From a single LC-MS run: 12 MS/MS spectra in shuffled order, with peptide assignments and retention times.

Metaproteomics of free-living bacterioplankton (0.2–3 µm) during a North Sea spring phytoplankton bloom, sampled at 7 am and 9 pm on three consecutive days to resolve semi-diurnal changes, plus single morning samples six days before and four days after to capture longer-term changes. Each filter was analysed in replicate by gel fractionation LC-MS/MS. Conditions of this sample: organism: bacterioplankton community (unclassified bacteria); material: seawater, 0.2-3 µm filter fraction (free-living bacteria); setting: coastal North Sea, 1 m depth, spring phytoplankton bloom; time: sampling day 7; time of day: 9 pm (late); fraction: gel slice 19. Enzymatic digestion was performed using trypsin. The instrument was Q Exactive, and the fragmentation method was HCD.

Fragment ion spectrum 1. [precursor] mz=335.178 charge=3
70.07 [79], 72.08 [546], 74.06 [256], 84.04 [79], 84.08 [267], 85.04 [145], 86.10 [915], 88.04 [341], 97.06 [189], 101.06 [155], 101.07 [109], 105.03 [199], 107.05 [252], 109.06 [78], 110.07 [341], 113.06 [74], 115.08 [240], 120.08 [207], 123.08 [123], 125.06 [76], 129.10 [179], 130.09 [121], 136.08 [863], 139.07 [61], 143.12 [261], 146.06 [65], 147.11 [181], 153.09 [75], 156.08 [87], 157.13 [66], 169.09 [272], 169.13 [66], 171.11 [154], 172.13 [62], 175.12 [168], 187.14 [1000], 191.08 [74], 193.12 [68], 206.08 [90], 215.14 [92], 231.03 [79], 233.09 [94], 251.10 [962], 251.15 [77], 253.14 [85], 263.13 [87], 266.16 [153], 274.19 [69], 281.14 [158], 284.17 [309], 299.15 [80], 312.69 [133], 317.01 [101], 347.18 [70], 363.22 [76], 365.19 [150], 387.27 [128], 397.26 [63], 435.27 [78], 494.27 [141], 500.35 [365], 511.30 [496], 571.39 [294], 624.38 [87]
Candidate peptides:
#1 DYTINIHK (confident)
Annotation: 187.14 [int. TI-CO], 251.10 [a(2)], 86.10 [Imm-L/I], 136.08 [Imm-Y], 511.30 [y(4)], 110.07 [Imm-H], 88.04 [a(1)], 284.17 [y(2)], 84.08 [Imm-K-NH3], 74.06 [y(1)++], 147.11 [y(1)], 129.10 [y(1)-H2O], 266.16 [y(2)-H2O], 365.19 [int. NIH], 494.27 [y(4)-NH3], 312.69 [y(5)++], 130.09 [y(1)-NH3], 215.14 [int. TI], 624.38 [y(5)], 251.15 [int. IH], 363.22 [y(6)++], 397.26 [y(3)]
tR = 50.7 min

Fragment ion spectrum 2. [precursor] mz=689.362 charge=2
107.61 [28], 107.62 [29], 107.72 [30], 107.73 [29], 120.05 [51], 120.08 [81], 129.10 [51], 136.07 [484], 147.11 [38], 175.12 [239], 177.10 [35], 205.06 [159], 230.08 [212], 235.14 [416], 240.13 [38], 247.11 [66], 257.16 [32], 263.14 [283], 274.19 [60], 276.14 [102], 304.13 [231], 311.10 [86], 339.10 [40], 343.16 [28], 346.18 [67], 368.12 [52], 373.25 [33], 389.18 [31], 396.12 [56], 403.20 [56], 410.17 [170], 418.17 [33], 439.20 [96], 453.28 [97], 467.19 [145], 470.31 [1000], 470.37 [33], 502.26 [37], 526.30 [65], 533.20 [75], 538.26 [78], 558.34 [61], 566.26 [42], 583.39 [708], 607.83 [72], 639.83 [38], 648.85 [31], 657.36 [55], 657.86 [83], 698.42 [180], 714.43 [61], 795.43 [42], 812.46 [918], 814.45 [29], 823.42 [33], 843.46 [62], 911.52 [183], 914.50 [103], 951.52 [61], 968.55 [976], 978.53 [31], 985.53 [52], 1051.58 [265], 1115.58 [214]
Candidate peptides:
#1 VYM[Oxidation]GVNDIPVVR (confident)
Annotation: 470.31 [y(4)], 968.55 [y(9)], 812.46 [y(7)], 583.39 [y(5)], 136.07 [Imm-Y], 235.14 [a(2)], 263.14 [b(2)], 1051.58 [y(10)-CH4SO], 175.12 [y(1)], 304.13 [int. M[Oxidation]GV], 1115.58 [y(10)], 911.52 [y(8)], 698.42 [y(6)], 410.17 [b(3)], 205.06 [int. M[Oxidation]G], 467.19 [b(4)], 453.28 [y(4)-NH3], 439.20 [a(4)], 311.10 [int. YM[Oxidation]], 657.86 [precursor-CH4SO++ iso1], 538.26 [a(5)], 607.83 [y(11)-CH4SO++], 346.18 [b(3)-CH4SO], 951.52 [y(9)-NH3], 274.19 [y(2)], 403.20 [b(4)-CH4SO], 657.36 [precursor-CH4SO++], 368.12 [int. YM[Oxidation]G], 566.26 [b(5)], 795.43 [y(7)-NH3], 639.83 [y(11)++], 502.26 [b(5)-CH4SO], 373.25 [y(3)], 418.17 [int. M[Oxidation]GVN], 257.16 [y(2)-NH3], 343.16 [int. NDI]
tR = 68.5 min

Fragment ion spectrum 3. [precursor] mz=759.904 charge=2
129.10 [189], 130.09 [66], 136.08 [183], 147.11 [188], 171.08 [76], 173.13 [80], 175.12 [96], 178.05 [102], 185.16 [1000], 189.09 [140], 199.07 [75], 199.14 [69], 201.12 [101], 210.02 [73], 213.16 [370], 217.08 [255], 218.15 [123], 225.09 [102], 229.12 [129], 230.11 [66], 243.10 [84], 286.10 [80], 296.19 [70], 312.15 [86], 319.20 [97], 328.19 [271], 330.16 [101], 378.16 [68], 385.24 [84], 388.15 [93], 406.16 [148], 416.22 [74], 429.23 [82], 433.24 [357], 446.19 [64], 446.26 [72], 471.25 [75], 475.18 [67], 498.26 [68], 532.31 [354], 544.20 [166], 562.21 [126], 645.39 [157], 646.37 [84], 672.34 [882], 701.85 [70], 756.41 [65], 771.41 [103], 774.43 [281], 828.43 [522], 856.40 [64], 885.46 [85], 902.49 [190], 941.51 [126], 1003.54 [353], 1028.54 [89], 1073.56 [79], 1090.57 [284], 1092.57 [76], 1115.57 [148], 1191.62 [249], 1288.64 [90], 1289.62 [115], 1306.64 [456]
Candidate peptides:
#1 VLDTSTQEIVNTAK (confident)
Annotation: 185.16 [a(2)], 1306.64 [y(12)], 213.16 [b(2)], 433.24 [y(4)], 532.31 [y(5)], 1003.54 [y(9)], 1090.57 [y(10)], 774.43 [y(7)], 328.19 [b(3)], 217.08 [int. DT], 1191.62 [y(11)], 902.49 [y(8)], 129.10 [y(1)-H2O], 147.11 [y(1)], 645.39 [y(6)], 189.09 [int. TS], 229.12 [int. LD], 218.15 [y(2)], 1289.62 [y(12)-NH3], 330.16 [int. LDT], 201.12 [y(2)-NH3], 319.20 [y(3)], 1288.64 [y(12)-H2O], 312.15 [int. LDT-H2O], 885.46 [y(8)-NH3], 429.23 [b(4)], 171.08 [int. TS-H2O], 199.07 [int. DT-H2O], 416.22 [y(4)-NH3], 701.85 [y(13)-NH3++], 498.26 [b(5)-H2O], 130.09 [y(1)-NH3], 230.11 [int. TQ], 756.41 [y(7)-H2O], 446.19 [int. STQE], 856.40 [b(8)-H2O]
tR = 60.9 min

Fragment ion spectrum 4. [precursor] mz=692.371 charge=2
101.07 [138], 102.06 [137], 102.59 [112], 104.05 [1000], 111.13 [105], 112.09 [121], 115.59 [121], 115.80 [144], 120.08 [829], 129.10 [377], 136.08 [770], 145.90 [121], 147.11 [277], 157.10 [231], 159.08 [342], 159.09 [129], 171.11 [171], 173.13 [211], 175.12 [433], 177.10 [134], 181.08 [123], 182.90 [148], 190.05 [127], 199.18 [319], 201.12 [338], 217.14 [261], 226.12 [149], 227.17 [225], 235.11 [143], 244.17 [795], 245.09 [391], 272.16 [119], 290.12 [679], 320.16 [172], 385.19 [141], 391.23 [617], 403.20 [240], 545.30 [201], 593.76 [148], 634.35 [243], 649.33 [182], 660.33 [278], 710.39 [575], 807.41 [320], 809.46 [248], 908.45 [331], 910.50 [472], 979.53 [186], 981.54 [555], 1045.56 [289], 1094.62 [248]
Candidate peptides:
#1 SAMLATVGYVFPK (confident)
Annotation: 104.05 [Imm-M], 120.08 [Imm-F], 244.17 [y(2)], 136.08 [Imm-Y], 290.12 [b(3)], 391.23 [y(3)], 710.39 [y(6)], 981.54 [y(9)], 910.50 [y(8)], 129.10 [y(1)-H2O], 159.08 [b(2)], 201.12 [int. TV], 147.11 [y(1)], 1094.62 [y(10)], 809.46 [y(7)], 403.20 [b(4)], 157.10 [int. VG], 173.13 [int. TV-CO], 320.16 [int. VGY], 385.19 [b(4)-H2O], 272.16 [int. ATV]
tR = 94.0 min

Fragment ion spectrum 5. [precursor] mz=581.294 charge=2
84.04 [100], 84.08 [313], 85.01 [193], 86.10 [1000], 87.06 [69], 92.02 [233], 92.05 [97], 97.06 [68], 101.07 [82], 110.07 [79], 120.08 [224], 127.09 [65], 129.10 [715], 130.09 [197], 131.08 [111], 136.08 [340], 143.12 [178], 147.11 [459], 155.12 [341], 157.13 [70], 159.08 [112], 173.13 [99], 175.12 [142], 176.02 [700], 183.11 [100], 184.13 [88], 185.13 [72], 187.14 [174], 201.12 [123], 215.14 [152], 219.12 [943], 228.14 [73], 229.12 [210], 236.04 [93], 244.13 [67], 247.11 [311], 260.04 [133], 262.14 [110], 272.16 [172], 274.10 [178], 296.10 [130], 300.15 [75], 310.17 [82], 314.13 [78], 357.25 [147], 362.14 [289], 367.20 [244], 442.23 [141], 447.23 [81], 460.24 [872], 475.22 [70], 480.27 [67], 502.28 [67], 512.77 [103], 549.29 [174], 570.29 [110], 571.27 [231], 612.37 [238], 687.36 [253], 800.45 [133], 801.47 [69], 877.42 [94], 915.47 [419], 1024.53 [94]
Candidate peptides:
#1 M[Oxidation]VDIVQPTDK (confident)
Annotation: 86.10 [Imm-L/I], 219.12 [a(2)], 460.24 [y(4)], 129.10 [y(1)-H2O], 147.11 [y(1)], 915.47 [y(8)], 84.08 [Imm-K-NH3], 247.11 [b(2)], 362.14 [b(3)], 687.36 [y(6)], 571.27 [y(5)-NH3], 229.12 [int. DI], 130.09 [y(1)-NH3], 549.29 [precursor-CH4SO++], 442.23 [y(4)-H2O], 800.45 [y(7)], 201.12 [int. DI-CO], 570.29 [y(5)-H2O], 262.14 [y(2)], 183.11 [b(2)-CH4SO], 84.04 [Imm-Q-NH3], 101.07 [Imm-Q], 447.23 [a(4)], 314.13 [int. PTD], 228.14 [int. VQ], 475.22 [b(4)], 244.13 [y(2)-H2O]
tR = 44.8 min

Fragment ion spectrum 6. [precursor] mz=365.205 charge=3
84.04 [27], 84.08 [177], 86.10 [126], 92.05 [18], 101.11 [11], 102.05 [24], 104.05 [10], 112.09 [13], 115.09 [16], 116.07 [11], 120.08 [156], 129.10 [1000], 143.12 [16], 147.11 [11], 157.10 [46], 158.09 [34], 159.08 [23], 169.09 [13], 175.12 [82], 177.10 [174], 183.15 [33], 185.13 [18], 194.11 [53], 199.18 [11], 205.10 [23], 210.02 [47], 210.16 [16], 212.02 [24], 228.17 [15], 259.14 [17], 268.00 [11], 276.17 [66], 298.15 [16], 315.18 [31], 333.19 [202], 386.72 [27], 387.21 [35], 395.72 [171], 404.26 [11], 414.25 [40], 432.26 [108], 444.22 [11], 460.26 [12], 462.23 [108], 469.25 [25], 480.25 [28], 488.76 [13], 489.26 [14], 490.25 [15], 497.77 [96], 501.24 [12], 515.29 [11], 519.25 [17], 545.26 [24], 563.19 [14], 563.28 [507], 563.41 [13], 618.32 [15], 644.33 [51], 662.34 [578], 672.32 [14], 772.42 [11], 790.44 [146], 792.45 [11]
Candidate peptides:
#1 VGFKVTEGTR (confident)
Annotation: 129.10 [a(2)], 662.34 [y(6)], 563.28 [y(5)], 333.19 [y(3)], 84.08 [Imm-K-NH3], 177.10 [int. GF-CO], 395.72 [y(7)++], 120.08 [Imm-F], 790.44 [y(7)], 462.23 [y(4)], 432.26 [b(4)], 497.77 [y(9)++], 175.12 [y(1)], 276.17 [int. FK], 644.33 [y(6)-H2O], 157.10 [b(2)], 414.25 [b(4)-H2O], 387.21 [y(7)-NH3++], 158.09 [y(1)-NH3], 386.72 [y(7)-H2O++], 84.04 [Imm-E-H2O], 469.25 [y(8)++], 545.26 [y(5)-H2O], 102.05 [Imm-E], 159.08 [int. GT], 205.10 [int. GF], 259.14 [y(2)-NH3], 228.17 [int. KV], 489.26 [y(9)-NH3++], 488.76 [y(9)-H2O++], 112.09 [Imm-R-NH3], 444.22 [y(4)-H2O], 101.11 [Imm-K], 404.26 [a(4)]
tR = 41.0 min

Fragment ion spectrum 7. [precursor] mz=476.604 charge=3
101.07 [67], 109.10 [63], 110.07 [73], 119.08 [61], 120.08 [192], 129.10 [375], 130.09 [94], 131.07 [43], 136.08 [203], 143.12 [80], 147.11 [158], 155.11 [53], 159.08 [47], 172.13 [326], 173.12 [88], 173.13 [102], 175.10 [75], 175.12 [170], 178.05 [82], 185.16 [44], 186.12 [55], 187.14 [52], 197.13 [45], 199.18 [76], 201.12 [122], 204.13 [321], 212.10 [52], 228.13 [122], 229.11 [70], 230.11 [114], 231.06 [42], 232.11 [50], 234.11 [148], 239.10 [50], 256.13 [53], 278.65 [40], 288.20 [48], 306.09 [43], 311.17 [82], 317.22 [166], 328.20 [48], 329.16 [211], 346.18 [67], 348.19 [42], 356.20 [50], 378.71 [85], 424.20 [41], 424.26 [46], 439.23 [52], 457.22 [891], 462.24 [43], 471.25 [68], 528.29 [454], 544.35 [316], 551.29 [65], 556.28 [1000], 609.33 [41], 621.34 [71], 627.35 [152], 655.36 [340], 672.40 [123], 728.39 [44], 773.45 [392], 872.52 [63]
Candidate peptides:
#1 RGDQVVTQGGILGK (confident)
Annotation: 556.28 [b(5)], 457.22 [b(4)], 528.29 [a(5)], 773.45 [y(8)], 129.10 [y(1)-H2O], 655.36 [b(6)], 204.13 [y(2)], 544.35 [y(6)], 329.16 [b(3)], 317.22 [y(3)], 147.11 [y(1)], 627.35 [y(13)-H2O++], 672.40 [y(7)], 201.12 [int. VT], 228.13 [int. QV], 230.11 [int. TQ], 173.13 [int. VT-CO], 130.09 [y(1)-NH3], 378.71 [b(7)++], 229.11 [b(4)++], 101.07 [Imm-Q], 872.52 [y(9)], 186.12 [y(2)-H2O], 356.20 [int. QGGI], 328.20 [y(7)-NH3++], 462.24 [b(9)-H2O++], 278.65 [b(5)++]
tR = 48.2 min

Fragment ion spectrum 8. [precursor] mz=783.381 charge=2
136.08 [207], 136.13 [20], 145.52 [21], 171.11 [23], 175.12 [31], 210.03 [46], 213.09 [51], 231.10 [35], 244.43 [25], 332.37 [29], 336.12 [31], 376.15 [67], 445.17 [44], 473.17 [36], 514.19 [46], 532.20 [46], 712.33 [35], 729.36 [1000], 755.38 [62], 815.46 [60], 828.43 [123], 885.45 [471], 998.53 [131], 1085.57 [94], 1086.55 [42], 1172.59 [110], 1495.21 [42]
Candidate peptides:
#1 ETYSSLGVPANSNAR (confident)
Annotation: 729.36 [y(7)], 885.45 [y(9)], 136.08 [Imm-Y], 998.53 [y(10)], 828.43 [y(8)], 1172.59 [y(12)], 1085.57 [y(11)], 376.15 [b(3)-H2O], 213.09 [b(2)-H2O], 231.10 [b(2)], 712.33 [y(7)-NH3], 175.12 [y(1)], 171.11 [int. LG]
tR = 53.3 min

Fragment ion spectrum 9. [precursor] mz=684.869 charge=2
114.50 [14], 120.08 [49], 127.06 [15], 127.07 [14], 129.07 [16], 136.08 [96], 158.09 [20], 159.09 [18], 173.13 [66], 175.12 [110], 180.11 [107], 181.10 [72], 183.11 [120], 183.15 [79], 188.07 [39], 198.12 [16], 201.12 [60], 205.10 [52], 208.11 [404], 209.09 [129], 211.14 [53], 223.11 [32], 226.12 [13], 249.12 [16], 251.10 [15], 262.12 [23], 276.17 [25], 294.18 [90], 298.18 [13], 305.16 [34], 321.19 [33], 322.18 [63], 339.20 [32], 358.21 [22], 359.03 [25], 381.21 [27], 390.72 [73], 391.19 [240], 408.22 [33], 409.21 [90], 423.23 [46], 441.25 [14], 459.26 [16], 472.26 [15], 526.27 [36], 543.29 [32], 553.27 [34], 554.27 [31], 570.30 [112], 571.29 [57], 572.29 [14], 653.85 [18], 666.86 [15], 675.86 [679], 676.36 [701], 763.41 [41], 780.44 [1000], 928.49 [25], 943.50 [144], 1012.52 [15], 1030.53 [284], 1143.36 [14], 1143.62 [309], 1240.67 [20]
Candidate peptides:
#1 QPISYPIFTFR (confident)
Annotation: 780.44 [y(6)], 676.36 [precursor-H2O++ iso1], 675.86 [precursor-H2O++], 208.11 [b(2)-H2O], 1143.62 [y(9)], 1030.53 [y(8)], 943.50 [y(7)], 209.09 [b(2)-NH3], 183.11 [int. IS-H2O], 570.30 [y(4)], 175.12 [y(1)], 136.08 [Imm-Y], 409.21 [b(4)-NH3], 183.15 [int. PI-CO], 390.72 [y(6)++], 173.13 [int. IS-CO], 322.18 [b(3)-NH3], 201.12 [int. IS], 211.14 [int. PI], 120.08 [Imm-F], 423.23 [y(3)], 763.41 [y(6)-NH3], 305.16 [y(2)-NH3], 553.27 [y(4)-NH3], 321.19 [b(3)-H2O], 408.22 [b(4)-H2O], 339.20 [b(3)], 223.11 [int. SY-CO], 928.49 [b(8)-H2O], 358.21 [int. PIF], 1240.67 [y(10)], 158.09 [y(1)-NH3], 459.26 [int. PIFT], 249.12 [int. FT], 198.12 [a(2)], 251.10 [int. SY], 1012.52 [y(8)-H2O], 226.12 [b(2)], 298.18 [int. PIS]
tR = 102.7 min

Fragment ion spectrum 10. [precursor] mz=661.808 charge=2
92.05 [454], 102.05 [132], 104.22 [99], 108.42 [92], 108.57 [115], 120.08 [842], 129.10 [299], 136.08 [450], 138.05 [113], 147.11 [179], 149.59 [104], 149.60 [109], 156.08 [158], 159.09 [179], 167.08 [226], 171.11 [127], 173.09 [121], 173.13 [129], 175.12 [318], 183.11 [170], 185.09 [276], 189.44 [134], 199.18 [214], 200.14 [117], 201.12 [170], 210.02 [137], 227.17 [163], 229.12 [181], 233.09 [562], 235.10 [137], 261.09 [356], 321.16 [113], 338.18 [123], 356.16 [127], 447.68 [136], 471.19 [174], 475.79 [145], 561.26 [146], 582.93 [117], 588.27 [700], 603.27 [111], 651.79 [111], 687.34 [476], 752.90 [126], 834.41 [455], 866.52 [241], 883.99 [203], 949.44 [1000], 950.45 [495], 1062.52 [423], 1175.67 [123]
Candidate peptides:
#1 EMIDFVSYYR (confident)
Annotation: 949.44 [y(7)], 120.08 [Imm-F], 588.27 [y(4)], 233.09 [a(2)], 687.34 [y(5)], 834.41 [y(6)], 136.08 [Imm-Y], 1062.52 [y(8)], 261.09 [b(2)], 175.12 [y(1)], 229.12 [int. ID], 471.19 [b(4)-H2O], 201.12 [int. ID-CO], 102.05 [a(1)], 356.16 [b(3)-H2O], 338.18 [y(2)], 321.16 [y(2)-NH3]
tR = 97.9 min

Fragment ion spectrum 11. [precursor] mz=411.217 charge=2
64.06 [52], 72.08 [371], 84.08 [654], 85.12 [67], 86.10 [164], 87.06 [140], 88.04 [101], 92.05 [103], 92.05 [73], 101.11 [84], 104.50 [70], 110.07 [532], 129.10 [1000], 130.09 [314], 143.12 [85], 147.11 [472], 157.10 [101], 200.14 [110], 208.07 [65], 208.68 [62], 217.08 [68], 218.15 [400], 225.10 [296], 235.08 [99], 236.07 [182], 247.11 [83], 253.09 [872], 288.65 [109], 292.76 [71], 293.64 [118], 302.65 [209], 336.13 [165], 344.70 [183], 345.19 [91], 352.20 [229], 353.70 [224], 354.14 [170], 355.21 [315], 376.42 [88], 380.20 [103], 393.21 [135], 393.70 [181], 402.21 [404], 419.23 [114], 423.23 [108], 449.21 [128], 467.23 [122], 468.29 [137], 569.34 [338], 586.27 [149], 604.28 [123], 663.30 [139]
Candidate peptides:
#1 DHTLHAK (confident)
Annotation: 129.10 [y(1)-H2O], 253.09 [b(2)], 84.08 [Imm-K-NH3], 110.07 [Imm-H], 147.11 [y(1)], 402.21 [precursor-H2O++], 218.15 [y(2)], 569.34 [y(5)], 355.21 [y(3)], 130.09 [y(1)-NH3], 225.10 [a(2)], 352.20 [int. HTL], 353.70 [y(6)++], 302.65 [b(5)++], 344.70 [y(6)-H2O++], 354.14 [b(3)], 336.13 [b(3)-H2O], 86.10 [Imm-L/I], 586.27 [b(5)-H2O], 468.29 [y(4)], 449.21 [b(4)-H2O], 604.28 [b(5)], 467.23 [b(4)], 293.64 [b(5)-H2O++], 200.14 [y(2)-H2O], 423.23 [int. TLHA], 88.04 [a(1)], 235.08 [b(2)-H2O], 345.19 [y(6)-NH3++], 101.11 [Imm-K]
tR = 8.0 min

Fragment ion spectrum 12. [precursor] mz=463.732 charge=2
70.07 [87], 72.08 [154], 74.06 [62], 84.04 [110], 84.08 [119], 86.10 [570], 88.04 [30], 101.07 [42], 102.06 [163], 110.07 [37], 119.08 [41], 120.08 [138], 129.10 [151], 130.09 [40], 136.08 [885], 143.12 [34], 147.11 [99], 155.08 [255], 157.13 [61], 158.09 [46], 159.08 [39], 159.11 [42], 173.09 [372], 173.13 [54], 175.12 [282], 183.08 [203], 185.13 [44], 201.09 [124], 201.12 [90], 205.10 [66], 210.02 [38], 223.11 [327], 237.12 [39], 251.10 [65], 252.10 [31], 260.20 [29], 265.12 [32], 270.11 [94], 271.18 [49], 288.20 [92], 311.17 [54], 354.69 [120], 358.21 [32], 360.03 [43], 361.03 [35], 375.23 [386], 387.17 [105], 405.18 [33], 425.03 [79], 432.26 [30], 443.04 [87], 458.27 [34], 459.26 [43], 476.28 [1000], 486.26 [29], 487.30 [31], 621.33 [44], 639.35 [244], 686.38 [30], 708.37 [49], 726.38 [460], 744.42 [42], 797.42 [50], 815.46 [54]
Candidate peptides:
#1 EASYTSLR (confident)
Annotation: 476.28 [y(4)], 136.08 [Imm-Y], 86.10 [Imm-L/I], 726.38 [y(6)], 375.23 [y(3)], 173.09 [a(2)], 223.11 [int. SY-CO], 175.12 [y(1)], 639.35 [y(5)], 183.08 [b(2)-H2O], 102.06 [a(1)], 201.09 [b(2)], 354.69 [y(6)-H2O++], 84.04 [Imm-E-H2O], 270.11 [b(3)-H2O], 288.20 [y(2)], 201.12 [int. SL], 251.10 [int. SY], 74.06 [Imm-T], 173.13 [int. SL-CO], 311.17 [y(5)-H2O++], 797.42 [y(7)], 708.37 [y(6)-H2O], 271.18 [y(2)-NH3], 158.09 [y(1)-NH3], 621.33 [y(5)-H2O], 459.26 [y(4)-NH3], 159.08 [int. AS], 237.12 [int. YT-CO], 458.27 [y(4)-H2O], 265.12 [int. YT], 358.21 [y(3)-NH3]
tR = 39.2 min